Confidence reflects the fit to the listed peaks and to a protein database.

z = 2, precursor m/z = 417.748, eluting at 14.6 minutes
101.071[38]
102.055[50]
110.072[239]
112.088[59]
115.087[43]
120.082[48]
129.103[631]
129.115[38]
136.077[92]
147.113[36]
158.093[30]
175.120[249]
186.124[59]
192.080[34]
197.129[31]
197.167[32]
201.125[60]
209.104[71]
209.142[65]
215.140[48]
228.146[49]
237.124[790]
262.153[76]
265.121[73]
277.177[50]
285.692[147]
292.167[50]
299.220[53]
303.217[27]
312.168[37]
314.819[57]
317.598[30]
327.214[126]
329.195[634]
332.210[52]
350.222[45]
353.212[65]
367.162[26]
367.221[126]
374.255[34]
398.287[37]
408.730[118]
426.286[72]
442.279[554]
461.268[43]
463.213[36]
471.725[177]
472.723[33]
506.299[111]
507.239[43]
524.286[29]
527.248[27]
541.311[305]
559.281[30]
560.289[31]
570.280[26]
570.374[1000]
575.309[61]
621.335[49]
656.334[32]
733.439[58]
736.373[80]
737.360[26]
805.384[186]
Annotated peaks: 175.120 y1+ +R, 329.195 y3+ +PG, 442.279 y4+ +L, 570.374 y5+ +K, 285.692 y5++, 733.439 y6+ +Y, 367.221 y6++, 265.121 b2+ +TY, 506.299 b4+ +KL, 158.093 y1-NH3+, 312.168 y3-NH3+, 277.177 y5-NH3++, 237.124 a2+, 292.167 YK internal, 112.088 Imm-R-NH3, 129.115 Imm-R, 136.077 Imm-Y
Proposed sequence: TYKLPGR
Confidence: almost certain
Competing matches: nothing close
Chemical formula: C38H63N11O10 | Calculated mass: 833.4759 Da | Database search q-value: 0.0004

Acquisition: Organism of origin: Desulfofundulus sp. TPOSR. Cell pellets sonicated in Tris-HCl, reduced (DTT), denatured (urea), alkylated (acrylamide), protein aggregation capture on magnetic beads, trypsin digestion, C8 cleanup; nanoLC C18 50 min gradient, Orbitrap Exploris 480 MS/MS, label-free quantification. Sample conditions: strain: TPOSR (DSM 110707); genome: GCF_011393055.1; material: cells; treatment: lactate (20 mM) as electron donor; time: mid-exponential phase. Proteolysis: trypsin. Acquisition details: instrument Orbitrap Exploris 480, fragmentation HCD.